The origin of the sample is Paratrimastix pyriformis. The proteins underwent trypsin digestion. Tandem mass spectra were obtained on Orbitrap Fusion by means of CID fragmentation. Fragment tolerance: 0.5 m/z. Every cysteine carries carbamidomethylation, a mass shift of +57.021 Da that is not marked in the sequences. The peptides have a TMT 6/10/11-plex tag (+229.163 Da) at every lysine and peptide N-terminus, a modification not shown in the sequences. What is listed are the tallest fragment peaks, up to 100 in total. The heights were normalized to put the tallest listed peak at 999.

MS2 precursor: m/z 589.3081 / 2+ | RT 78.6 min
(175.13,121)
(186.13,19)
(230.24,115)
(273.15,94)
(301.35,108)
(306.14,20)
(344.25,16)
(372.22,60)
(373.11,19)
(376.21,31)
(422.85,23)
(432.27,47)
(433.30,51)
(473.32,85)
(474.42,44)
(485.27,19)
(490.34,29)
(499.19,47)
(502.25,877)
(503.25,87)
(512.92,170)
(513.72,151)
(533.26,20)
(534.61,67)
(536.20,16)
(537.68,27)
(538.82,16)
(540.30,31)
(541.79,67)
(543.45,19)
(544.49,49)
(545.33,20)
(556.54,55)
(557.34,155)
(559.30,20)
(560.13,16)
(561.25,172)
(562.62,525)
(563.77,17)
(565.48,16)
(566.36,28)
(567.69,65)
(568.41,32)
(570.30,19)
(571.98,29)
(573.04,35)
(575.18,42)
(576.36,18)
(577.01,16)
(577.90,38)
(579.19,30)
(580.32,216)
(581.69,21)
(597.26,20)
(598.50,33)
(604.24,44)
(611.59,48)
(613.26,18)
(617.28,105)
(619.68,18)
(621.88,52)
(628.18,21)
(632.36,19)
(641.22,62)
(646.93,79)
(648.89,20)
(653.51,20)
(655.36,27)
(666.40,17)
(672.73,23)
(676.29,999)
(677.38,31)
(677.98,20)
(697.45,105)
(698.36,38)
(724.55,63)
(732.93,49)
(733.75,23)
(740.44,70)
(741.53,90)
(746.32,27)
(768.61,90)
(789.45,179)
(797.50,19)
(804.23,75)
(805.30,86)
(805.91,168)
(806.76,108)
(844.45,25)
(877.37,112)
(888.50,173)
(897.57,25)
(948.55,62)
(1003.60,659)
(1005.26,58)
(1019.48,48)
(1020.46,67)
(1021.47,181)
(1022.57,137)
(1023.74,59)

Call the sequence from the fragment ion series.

With m/z 589.3081 and charge 2+, the precursor has a neutral mass of 1176.602 Da.

y series, C-terminal end first, starting from the mass of water plus a proton (19.018):
y1 175.13: +156.11 = R
y? 502.25: +327.12 = a stretch that the mass alone does not identify
y? 617.28: +115.03 = D
y? 746.32: +129.04 = E
y? 877.37: +131.05 = M
Between the last y ion and the whole peptide (MH+): 300.24 = A with the terminal +229.16

The b series is read from the N-terminus and starts from a proton (1.007):
b1 301.35: +300.34 = A with the terminal +229.16
b2 432.27: +130.92 = M
b3 561.25: +128.98 = E
b4 676.29: +115.04 = D
b5 789.45: +113.16 = L/I
b6 888.50: +99.05 = V
b7 1003.60: +115.10 = D
From the end of the b ladder to the whole peptide (MH+, less water): 156.00 = R

So the match is AMEDLVDR, and its mass works out to 1176.601 Da. Caveat: nothing in these steps tells L from I.

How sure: 99%
Assignments: {"y1+": 175.13, "y2-NH3+ or a1+": 273.15, "b1+": 301.35, "y3-NH3+": 372.22, "y3-NH3+ M+1": 373.11, "b2+": 432.27, "y4+": 502.25, "y4+ M+1": 503.25, "b3+": 561.25, "parent-H2O++": 580.32, "y5+": 617.28, "b4+": 676.29, "b4+ M+1": 677.38, "y6+": 746.32, "b5+": 789.45, "y7+": 877.37, "b6+": 888.50, "b7+": 1003.60}